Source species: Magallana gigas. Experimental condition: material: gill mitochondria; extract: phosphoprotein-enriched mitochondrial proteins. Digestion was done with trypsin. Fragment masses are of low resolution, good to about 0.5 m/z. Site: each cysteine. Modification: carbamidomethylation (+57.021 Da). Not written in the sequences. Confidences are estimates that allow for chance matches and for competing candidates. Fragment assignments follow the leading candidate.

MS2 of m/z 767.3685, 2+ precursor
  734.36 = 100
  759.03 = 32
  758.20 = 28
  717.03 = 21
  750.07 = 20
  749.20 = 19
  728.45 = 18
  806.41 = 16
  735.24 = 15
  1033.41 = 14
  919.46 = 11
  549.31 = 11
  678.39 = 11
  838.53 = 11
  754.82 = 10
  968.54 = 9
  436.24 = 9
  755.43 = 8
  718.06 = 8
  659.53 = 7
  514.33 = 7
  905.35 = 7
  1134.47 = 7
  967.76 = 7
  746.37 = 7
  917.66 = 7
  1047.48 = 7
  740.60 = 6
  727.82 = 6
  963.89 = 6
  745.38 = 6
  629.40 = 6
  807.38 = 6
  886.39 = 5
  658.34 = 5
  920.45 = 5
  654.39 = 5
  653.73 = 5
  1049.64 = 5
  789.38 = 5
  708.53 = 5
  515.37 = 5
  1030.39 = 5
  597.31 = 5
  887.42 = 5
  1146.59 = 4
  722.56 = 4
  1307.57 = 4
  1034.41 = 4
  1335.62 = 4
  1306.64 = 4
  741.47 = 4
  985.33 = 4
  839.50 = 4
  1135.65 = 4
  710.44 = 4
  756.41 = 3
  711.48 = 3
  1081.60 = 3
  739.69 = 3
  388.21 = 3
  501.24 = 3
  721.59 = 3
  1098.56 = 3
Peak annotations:
| m/z | ion |
|---|---|
| 436.24 | y3 |
| 549.31 | y4 |
| 678.39 | y5 |
| 806.41 | y6 |
| 919.46 | y7 |
| 1047.48 | y8 |
| 1335.62 | y11 |
| 717.03 | y12^2 |
| 728.45 | b7 |
| 1098.56 | b10 |
| 789.38 | y6-NH3 |
| 597.31 | b6-H2O |
| 710.44 | b7-H2O |
| 838.53 | b8-H2O |
| 968.54 | b9-NH3 |
| 1081.60 | b10-NH3 |
| 758.20 | precursor-H2O^2 |
| 807.38 | y6 iso1 |
| 920.45 | y7 iso1 |
Best match: TPSNSQIQELCEK
How sure: fairly high
Mods: only the fixed ones | Elemental formula: C62H104N18O25S | Monoisotopic mass: 1532.7141 Da | Precursor mass error: +5.5 ppm | Intensity explained: 31% | Backbone bonds with an ion: 8 of 12 | Residues whose order the peaks leave open: S3-S5, C11-K13